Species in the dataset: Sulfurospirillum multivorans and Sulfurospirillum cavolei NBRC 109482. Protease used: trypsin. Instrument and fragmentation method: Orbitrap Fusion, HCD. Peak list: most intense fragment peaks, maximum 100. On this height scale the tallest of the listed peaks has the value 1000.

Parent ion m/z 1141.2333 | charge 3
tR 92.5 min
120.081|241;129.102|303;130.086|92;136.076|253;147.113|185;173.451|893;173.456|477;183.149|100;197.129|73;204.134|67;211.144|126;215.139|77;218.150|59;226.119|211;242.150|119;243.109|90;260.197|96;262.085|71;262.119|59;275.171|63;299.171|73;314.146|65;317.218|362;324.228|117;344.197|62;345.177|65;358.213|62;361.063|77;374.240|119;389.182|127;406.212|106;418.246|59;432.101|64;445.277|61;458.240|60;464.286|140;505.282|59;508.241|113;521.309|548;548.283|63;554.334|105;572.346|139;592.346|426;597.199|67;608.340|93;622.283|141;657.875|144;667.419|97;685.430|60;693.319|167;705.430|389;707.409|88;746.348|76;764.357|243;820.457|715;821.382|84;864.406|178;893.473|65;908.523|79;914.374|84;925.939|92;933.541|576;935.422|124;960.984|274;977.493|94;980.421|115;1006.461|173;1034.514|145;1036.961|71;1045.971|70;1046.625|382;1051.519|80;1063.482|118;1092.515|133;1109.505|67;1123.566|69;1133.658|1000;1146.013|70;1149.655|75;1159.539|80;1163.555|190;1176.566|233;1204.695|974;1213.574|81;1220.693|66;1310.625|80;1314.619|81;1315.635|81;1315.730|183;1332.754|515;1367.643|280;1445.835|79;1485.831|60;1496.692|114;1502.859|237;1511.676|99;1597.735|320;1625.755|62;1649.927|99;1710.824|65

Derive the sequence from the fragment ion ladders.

A neutral mass of 3420.678 Da follows from the precursor at m/z 1141.2333 with charge 3+.

y series, C-terminal end first, starting from the mass of water plus a proton (19.018):
y1 147.113: +128.095 = K
y2 260.197: +113.084 = L/I
y3 317.218: +57.021 = G
y4 464.286: +147.068 = F
y5 521.309: +57.023 = G
y6 592.346: +71.037 = A
y7 705.430: +113.084 = L/I
y8 820.457: +115.027 = D
y9 933.541: +113.084 = L/I
y10 1046.625: +113.084 = L/I
y11 1133.658: +87.033 = S
y12 1204.695: +71.037 = A
y13 1332.754: +128.059 = Q
y14 1445.835: +113.081 = L/I
y15 1502.859: +57.024 = G
y16 1649.927: +147.068 = F
From the final y ion to the whole peptide (MH+): 1771.76 = a gap of unknown composition

b series, N-terminal end first, starting from the mass of a proton (1.007):
b? 345.177: +344.170 = a gap of unknown composition
b? 508.241: +163.064 = Y
b? 622.283: +114.042 = N
b? 693.319: +71.036 = A
b? 764.357: +71.038 = A
b? 821.382: +57.025 = G
b? 935.422: +114.040 = N
b? 1006.461: +71.039 = A
b? 1063.482: +57.021 = G
b? 1176.566: +113.084 = L/I
b? 1511.676: +335.110 = a gap of unknown composition

Given the precursor mass, the b ion at 1511.676 and the y ion at 1649.927 break bonds that are 261.09 apart: a gap, perhaps C(+57.02) + T, or M(+15.99) + N

Putting the steps together: <344.170>YNAAGNAGL<335.110><261.09>FGLQASLLDLAGFGLK. This is not a full sequence. L is written for L/I.

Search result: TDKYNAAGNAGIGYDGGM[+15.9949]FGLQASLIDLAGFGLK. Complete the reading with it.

344.170 Da is TDK, whose residues add up to 344.170.
335.110 Da is GYD, whose residues add up to 335.112.
261.09 Da is GGM[+15.9949], whose residues add up to 261.078.
The whole peptide comes to 3420.666 Da, against 3420.678 measured.

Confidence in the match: confident
Fragment annotation: [(120.081, "imm(F)"), (129.102, "y1-H2O"), (130.086, "y1-NH3"), (136.076, "imm(Y)"), (147.113, "y1"), (242.150, "internal LQ"), (243.109, "internal AGN"), (260.197, "y2"), (262.085, "internal GGM[+15.9949]"), (262.119, "internal GFG"), (299.171, "internal GLQ"), (314.146, "internal NAAG"), (317.218, "y3"), (345.177, "b3"), (406.212, "internal KYN"), (464.286, "y4"), (508.241, "b4"), (521.309, "y5"), (592.346, "y6"), (622.283, "b5"), (657.875, "y13-H2O(2+)"), (693.319, "b6"), (705.430, "y7"), (746.348, "b7-H2O"), (764.357, "b7"), (820.457, "y8"), (821.382, "b8"), (933.541, "y9"), (935.422, "b9"), (980.421, "b20-NH3(2+)"), (1006.461, "b10"), (1036.961, "b21-NH3(2+)"), (1046.625, "y10"), (1063.482, "b11"), (1109.505, "b22(2+)"), (1123.566, "y22(2+)"), (1133.658, "y11"), (1159.539, "b12-NH3"), (1176.566, "b12"), (1204.695, "y12"), (1315.730, "y13-NH3"), (1332.754, "y13"), (1445.835, "y14"), (1485.831, "y15-NH3"), (1502.859, "y15"), (1511.676, "b15"), (1649.927, "y16")]